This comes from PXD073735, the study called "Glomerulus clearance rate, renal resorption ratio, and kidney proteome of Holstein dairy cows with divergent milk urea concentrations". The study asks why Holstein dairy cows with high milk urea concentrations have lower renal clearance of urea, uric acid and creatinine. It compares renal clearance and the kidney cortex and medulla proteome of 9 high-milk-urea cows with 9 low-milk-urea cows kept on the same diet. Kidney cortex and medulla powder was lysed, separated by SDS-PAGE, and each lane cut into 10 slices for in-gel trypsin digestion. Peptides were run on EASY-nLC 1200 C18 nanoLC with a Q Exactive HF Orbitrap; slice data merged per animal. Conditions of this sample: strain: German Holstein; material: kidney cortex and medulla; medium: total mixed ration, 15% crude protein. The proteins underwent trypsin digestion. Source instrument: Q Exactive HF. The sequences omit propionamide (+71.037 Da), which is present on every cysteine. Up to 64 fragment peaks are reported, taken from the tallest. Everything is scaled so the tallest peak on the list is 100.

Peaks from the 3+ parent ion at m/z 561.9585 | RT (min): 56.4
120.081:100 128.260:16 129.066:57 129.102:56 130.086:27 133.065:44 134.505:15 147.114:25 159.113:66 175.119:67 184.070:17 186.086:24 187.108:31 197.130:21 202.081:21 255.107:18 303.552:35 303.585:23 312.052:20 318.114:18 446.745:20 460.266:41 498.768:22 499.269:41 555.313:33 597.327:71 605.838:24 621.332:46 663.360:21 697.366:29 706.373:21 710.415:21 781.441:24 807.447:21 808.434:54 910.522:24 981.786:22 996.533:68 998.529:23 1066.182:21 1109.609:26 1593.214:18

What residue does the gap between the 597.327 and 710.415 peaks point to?
gap=113.088; residue=leucine or isoleucine (L/I); residue mass=113.084

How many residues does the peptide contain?
A total of 16 residues.

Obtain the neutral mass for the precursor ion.
1682.854 Da [(m/z − 1.00728) × 3].

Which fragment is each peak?
175.12 (y1); 460.27 (y3); 597.33 (y4); 710.42 (y5); 781.44 (y6); 996.53 (y8); 498.77 (y8^2); 1109.61 (y9); 555.31 (y9^2); 605.84 (y10^2); 706.37 (y12^2); 129.07 (b2); 186.09 (b3); 446.75 (y7-NH3^2); 697.37 (y12-H2O^2); 255.11 (b4-H2O); 184.07 (int(SN-H2O)); 202.08 (int(SN))

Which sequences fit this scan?
AGGSSNTLSQALHWVR (near certain)

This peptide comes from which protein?
Lipase maturation factor 2 (LMF2, A1L504), residues 612 to 627.

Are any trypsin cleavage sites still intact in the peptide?
No missed cleavages.

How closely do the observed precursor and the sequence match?
Taking 561.9569 as the calculated m/z, the error equals +2.8 ppm.